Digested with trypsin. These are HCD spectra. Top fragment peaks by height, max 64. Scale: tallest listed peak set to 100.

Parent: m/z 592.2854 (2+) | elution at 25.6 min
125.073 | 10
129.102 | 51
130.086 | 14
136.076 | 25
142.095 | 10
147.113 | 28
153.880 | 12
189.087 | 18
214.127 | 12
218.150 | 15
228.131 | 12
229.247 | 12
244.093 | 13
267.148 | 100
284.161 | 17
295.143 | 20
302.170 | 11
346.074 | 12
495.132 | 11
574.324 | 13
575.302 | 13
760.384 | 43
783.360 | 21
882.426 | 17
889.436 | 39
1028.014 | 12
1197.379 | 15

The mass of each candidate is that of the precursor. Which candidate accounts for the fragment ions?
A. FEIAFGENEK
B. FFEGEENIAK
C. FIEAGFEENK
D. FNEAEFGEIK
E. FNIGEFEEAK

The answer is B.

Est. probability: 0.99
Peak assignments: 147.113 [y1] | 218.150 [y2] | 574.324 [y5] | 760.384 [y7] | 889.436 [y8] | 295.143 [b2] | 129.102 [y1-H2O] | 130.086 [y1-NH3] | 267.148 [a2] | 244.093 [internal EN]